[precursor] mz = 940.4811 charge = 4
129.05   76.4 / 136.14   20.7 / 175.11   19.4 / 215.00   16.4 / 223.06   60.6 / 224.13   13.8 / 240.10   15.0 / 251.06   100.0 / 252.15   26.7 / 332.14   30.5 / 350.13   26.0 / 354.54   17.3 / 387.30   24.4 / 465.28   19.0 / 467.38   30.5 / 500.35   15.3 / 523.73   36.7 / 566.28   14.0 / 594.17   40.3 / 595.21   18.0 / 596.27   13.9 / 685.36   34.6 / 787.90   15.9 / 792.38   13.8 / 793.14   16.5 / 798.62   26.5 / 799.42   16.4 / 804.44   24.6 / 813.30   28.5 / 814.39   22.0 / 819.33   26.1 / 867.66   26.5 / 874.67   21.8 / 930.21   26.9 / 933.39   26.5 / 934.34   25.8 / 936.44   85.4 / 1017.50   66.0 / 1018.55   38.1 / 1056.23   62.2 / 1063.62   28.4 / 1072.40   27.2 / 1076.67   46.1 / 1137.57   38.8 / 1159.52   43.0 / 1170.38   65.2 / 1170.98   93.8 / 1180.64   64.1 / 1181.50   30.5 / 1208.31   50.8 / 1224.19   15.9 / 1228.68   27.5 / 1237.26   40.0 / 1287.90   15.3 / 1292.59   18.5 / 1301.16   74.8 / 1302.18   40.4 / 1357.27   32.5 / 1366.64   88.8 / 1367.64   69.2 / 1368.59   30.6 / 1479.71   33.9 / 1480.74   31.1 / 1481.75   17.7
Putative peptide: HLVDEPQNLIKQNCDQFEKLGEYGFQNALIVR
Confidence: secure
Competing matches: none in contention
Elemental formula: C167H260N46O51S
Monoisotopic mass: 3757.8886 Da
Mass error: +1.8 ppm
Matched intensity: 57%
Bond coverage: 19 of 31
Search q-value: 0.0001
Protein: Albumin (ALB, P02769)
Position in protein: 402-433
Observed mass: 3757.895 Da
Fragment annotation: immonium Y = 136.14 | y1 = 175.11 | a2 = 223.06 | b2 = 251.06 | b3-H2O = 332.14 | b3 = 350.13 | y3 = 387.30 | b4 = 465.28 | b8++ = 467.38 | y4 = 500.35 | b9++ = 523.73 | a5 = 566.28 | b5 = 594.17 | b5 13C = 595.21 | y6 = 685.36 | b20+++ = 798.62 | y14++ = 804.44 | y7 = 813.30 | b7 = 819.33 | y22+++ = 867.66 | b15++ = 874.67 | b8 = 933.39 | y9 = 1017.50 | y9 13C = 1018.55 | b18++ = 1076.67 | b10 = 1159.52 | y30+++ = 1170.38 | y10 = 1180.64 | y10 13C = 1181.50 | y11-NH3 = 1292.59 | y23++ = 1357.27 | y12 = 1366.64 | y12 13C = 1367.64 | y13 = 1479.71 | y13 13C = 1480.74

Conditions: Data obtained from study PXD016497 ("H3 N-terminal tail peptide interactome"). Sample organism: Xenopus laevis. Proteins were proteolysed with trypsin. Instrument and fragmentation method: Orbitrap Fusion, HCD. Expect fragment mass errors of up to 0.5 m/z.